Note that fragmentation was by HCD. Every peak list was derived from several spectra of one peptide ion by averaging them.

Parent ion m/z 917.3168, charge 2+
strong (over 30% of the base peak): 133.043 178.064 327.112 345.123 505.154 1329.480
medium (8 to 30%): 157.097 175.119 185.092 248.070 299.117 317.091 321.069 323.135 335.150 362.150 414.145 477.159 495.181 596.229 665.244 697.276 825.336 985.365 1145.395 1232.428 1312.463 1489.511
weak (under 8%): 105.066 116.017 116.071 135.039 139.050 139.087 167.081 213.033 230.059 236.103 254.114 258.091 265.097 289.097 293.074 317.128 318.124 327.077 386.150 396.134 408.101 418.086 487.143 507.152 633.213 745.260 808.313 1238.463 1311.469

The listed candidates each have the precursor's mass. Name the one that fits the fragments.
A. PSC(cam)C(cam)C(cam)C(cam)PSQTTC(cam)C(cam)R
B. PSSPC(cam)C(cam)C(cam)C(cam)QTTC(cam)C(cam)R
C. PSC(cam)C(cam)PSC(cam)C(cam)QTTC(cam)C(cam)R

(C)

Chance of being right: 0.99
Fragment assignments:
mz,ion
133.04,immonium C(cam)
157.10,a2+
167.08,b2-H2O+
175.12,y1+
185.09,b2+
230.06,int(SC(cam)-H2O)
248.07,int(SC(cam))
258.09,int(C(cam)P)
289.10,int(C(cam)Q)
293.07,int(C(cam)C(cam)-CO)
317.13,a3+
318.12,y2-NH3+
321.07,int(C(cam)C(cam))
327.11,b3-H2O+
335.15,y2+
345.12,b3+
408.10,int(SC(cam)C(cam))
477.16,a4+
487.14,b4-H2O+
495.18,y3+
505.15,b4+
596.23,y4+
633.21,int(PSC(cam)C(cam)Q)
665.24,y10++
697.28,y5+
745.26,y11++
808.31,y6-NH3+
825.34,y6+
985.37,y7+
1145.40,y8+
1232.43,y9+
1311.47,y10-H2O+
1312.46,y10-NH3+
1329.48,y10+
1489.51,y11+